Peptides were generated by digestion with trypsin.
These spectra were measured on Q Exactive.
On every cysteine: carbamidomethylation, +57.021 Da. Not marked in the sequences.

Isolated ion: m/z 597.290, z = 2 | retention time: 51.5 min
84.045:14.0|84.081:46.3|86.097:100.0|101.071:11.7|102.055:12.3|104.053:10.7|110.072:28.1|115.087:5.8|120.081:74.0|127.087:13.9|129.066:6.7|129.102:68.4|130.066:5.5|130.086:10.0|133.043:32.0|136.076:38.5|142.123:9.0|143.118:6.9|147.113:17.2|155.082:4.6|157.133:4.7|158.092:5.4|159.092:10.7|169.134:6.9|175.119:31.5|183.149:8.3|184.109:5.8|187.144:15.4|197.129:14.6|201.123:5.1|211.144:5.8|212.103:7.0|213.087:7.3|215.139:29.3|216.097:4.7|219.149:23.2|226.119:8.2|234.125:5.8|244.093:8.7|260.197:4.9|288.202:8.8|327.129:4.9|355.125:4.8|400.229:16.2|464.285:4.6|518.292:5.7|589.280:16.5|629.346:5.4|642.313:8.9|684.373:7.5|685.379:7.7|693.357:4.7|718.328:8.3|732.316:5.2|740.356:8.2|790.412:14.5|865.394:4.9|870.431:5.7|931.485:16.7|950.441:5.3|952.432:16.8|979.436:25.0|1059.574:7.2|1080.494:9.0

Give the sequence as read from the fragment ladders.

Precursor m/z 597.290, charge 2+, neutral mass 1192.565 Da.

y-ion ladder, read starting at the C-terminus, from H2O plus a proton (19.018):
y1 175.119: +156.101 = R
y? 589.280: +414.161 = unidentified residues
y? 718.328: +129.048 = E
y? 865.394: +147.066 = F
y? 979.436: +114.042 = perhaps N, or G + G
y? 1080.494: +101.058 = T
Remaining mass between the last y ion and MH+: 113.08 = L/I

Combined: LT[gap 114.042]FE[gap 414.161]R. These steps give only the mass of each gap. L = Leu or Ile.

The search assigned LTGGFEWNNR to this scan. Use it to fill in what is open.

- GG: calculated 114.043, observed 114.042
- WNN: calculated 414.165, observed 414.161
Peptide mass: 1192.563 Da (calculated).

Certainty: 99%
Annotation: 84.045: E-H2O immonium, 86.097: L/I immonium, 102.055: E immonium, 120.081: F immonium, 158.092: y1-NH3, 159.092: W immonium, 175.119: y1, 187.144: a2, 197.129: b2-H2O, 215.139: b2, 216.097: internal TGG, 589.280: y4, 718.328: y5, 865.394: y6, 979.436: y8, 1080.494: y9